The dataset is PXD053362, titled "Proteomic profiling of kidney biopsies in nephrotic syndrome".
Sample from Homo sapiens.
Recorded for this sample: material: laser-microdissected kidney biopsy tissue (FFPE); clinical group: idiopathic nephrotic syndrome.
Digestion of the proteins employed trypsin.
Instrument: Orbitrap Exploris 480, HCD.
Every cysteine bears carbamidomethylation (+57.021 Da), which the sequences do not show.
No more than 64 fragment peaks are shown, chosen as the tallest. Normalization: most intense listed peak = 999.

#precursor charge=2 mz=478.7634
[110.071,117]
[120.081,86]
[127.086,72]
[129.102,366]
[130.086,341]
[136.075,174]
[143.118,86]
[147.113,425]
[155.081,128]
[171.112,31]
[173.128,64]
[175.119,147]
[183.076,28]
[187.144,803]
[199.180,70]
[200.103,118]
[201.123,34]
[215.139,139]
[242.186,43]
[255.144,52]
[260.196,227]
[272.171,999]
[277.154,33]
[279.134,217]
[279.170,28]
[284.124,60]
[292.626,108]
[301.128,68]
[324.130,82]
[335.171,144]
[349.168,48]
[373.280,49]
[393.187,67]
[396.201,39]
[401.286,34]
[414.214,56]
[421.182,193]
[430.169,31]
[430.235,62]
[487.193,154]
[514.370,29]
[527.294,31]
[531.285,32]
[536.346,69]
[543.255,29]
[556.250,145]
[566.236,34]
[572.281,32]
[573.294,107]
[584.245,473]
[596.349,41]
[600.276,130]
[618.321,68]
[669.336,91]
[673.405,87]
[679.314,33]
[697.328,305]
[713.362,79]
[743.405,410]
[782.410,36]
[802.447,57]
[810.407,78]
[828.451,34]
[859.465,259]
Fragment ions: y1 +K = 147.11, y2 +L = 260.20, y3 +I = 373.28, y4 +Y = 536.35, y5 +H = 673.41, y6 +E = 802.45, y7 +G = 859.47, y7²⁺ = 430.24, b2 +PG = 155.08, b3 +E = 284.12, b4 +H = 421.18, b5 +Y = 584.25, b5²⁺ = 292.63, b6 +I = 697.33, b6²⁺ = 349.17, b7 +L = 810.41, y1-H2O = 129.10, y1-NH3 = 130.09, y2-H2O = 242.19, b5-H2O = 566.24, b6-H2O = 679.31, a2 = 127.09, a4 = 393.19, a5 = 556.25, a6 = 669.34, int. GEH = 324.13, int. HYI = 414.21, int. EHY = 430.17, int. GEHY = 487.19, int. HYIL = 527.29, int. EHYI = 543.26, immonium H = 110.07, immonium Y = 136.08
Assignment: PGEHYILK
Confidence: confident, 99%
Molecular formula: C45H69N11O12
Matched intensity: 52%
Cleavages seen: 7 of 7
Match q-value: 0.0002
Protein: Arginase-1 (ARG1, P05089)
Residues: 184-191
Organism: Homo sapiens
Neutral mass: 955.512 Da
Cleavage: one end was not made by the enzyme